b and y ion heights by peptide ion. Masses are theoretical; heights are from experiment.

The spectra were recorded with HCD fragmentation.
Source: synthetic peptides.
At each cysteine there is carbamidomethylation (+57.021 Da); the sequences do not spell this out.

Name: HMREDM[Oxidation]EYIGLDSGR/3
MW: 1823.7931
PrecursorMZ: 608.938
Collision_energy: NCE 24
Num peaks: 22
175.119 2 y1+
269.107 2 b2+
319.172 17 y3+
335.142 10 b5++
359.198 4 y7++
408.660 6 b6++
434.199 10 y4+
473.181 25 b7++
547.283 11 y5+
554.713 83 b8++
604.305 100 y6+
611.255 49 b9++
639.766 16 b10++
696.308 6 b11++
717.389 33 y7+
753.821 13 b12++
778.854 6 y13++
844.374 15 y14++
880.452 7 y8+
945.355 5 b7+
1108.419 7 b8+
1156.530 4 y10+

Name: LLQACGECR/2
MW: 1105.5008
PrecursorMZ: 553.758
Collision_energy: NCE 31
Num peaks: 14
175.119 21 y1+
227.175 30 b2+
335.150 18 y2+
341.126 12 y5++
355.234 19 b3+
426.271 7 b4+
440.674 15 y7++
497.216 12 y8++
521.214 28 y4+
586.302 11 b5+
681.244 37 y5+
752.281 100 y6+
880.340 72 y7+
993.424 12 y8+

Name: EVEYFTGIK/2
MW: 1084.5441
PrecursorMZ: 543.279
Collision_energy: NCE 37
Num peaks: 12
147.113 49 y1+
229.118 20 b2+
260.197 19 y2+
283.171 2 y5++
317.218 65 y3+
358.161 3 b3+
364.703 1 y6++
418.266 100 y4+
565.334 89 y5+
728.398 59 y6+
857.440 51 y7+
956.509 2 y8+

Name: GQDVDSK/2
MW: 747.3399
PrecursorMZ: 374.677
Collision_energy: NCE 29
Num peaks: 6
147.113 44 y1+
186.087 28 b2+
234.145 100 y2+
349.172 37 y3+
448.240 19 y4+
563.267 63 y5+

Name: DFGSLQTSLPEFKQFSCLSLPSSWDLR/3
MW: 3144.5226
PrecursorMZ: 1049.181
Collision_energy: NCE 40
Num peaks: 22
175.119 29 y1+
202.119 2 y3++
263.103 33 b2+
288.203 100 y2+
320.124 24 b3+
403.230 7 y3+
407.156 17 b4+
520.240 5 b5+
589.309 5 y4+
648.299 3 b6+
676.341 5 y5+
749.346 2 b7+
763.373 10 y6+
860.426 79 y7+
973.510 14 y8+
1060.542 25 y9+
1173.626 10 y10+
1333.657 8 y11+
1420.689 16 y12+
1567.757 16 y13+
1695.816 7 y14+
1823.911 3 y15+

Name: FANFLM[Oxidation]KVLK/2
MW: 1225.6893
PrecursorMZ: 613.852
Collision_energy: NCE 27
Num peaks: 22
147.113 45 y1+
219.113 48 b2+
260.197 35 y2+
333.156 38 b3+
359.265 9 y3+
434.723 2 b7++
447.778 8 y7++
480.224 11 b4+
484.257 7 b8++
487.360 9 y4+
504.799 100 y8++
540.318 55 y9++
593.308 6 b5+
634.396 24 y5+
740.344 5 b6+
747.480 46 y6+
868.439 6 b7+
894.548 29 y7+
967.507 25 b8+
1008.591 38 y8+
1079.628 6 y9+
1080.591 27 b9+

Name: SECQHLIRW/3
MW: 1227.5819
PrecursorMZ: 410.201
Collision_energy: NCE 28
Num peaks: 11
205.097 28 y1+
217.082 33 b2+
361.198 16 y2+
362.716 21 y5++
426.746 2 y6++
474.282 29 y3+
506.761 100 y7++
571.282 30 y8++
587.366 30 y4+
724.425 29 y5+
852.484 5 y6+

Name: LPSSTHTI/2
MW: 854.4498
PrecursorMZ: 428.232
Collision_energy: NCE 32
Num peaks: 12
132.102 6 y1+
211.144 14 b2+
233.150 24 y2+
312.161 3 b6++
362.685 65 b7++
370.208 21 y3+
371.690 100 y7++
471.256 7 y4+
558.288 17 y5+
645.320 73 y6+
724.362 21 b7+
742.373 40 y7+

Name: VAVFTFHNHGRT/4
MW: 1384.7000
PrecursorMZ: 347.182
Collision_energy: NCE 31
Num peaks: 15
171.113 25 b2+
235.627 2 y4++
270.181 3 b3+
276.167 4 y2+
292.649 4 y5++
333.188 29 y3+
361.178 67 y6++
434.712 37 y7++
470.247 51 y4+
485.236 29 y8++
558.770 24 y9++
584.290 100 y5+
721.349 55 y6+
868.417 26 y7+
969.465 8 y8+

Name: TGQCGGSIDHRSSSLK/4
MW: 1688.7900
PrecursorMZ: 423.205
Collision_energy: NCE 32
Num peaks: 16
147.113 32 y1+
159.076 22 b2+
287.135 9 b3+
310.498 4 y8+++
377.204 9 y10+++
396.211 14 y11+++
407.730 100 y7++
415.218 13 y12+++
465.244 52 y8++
468.561 14 y13+++
521.786 27 y9++
565.302 28 y10++
593.812 34 y11++
622.323 68 y12++
702.338 40 y13++
814.453 7 y7+

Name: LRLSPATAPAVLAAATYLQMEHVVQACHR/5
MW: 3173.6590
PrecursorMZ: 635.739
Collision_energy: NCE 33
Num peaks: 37
175.119 38 y1+
270.192 18 b2+
319.703 10 b6++
370.227 30 b7++
405.745 29 b8++
454.272 21 b9++
470.309 34 b4+
472.209 13 y3+
489.790 17 b10++
503.247 8 y12+++
503.754 16 y8++
539.324 15 b11++
543.246 25 y4+
557.601 9 y13+++
568.275 15 y9++
595.866 8 b12++
633.795 28 y10++
638.398 38 b6+
671.304 30 y5+
697.824 48 y11++
739.446 53 b7+
754.366 70 y12++
770.373 41 y6+
789.068 11 y21+++
810.483 100 b8+
835.898 56 y13++
869.441 23 y7+
886.422 42 y14++
921.941 41 y15++
957.459 46 y16++
978.573 15 b10+
992.978 42 y17++
1006.500 15 y8+
1049.520 27 y18++
1077.641 9 b11+
1099.054 11 y19++
1135.542 10 y9+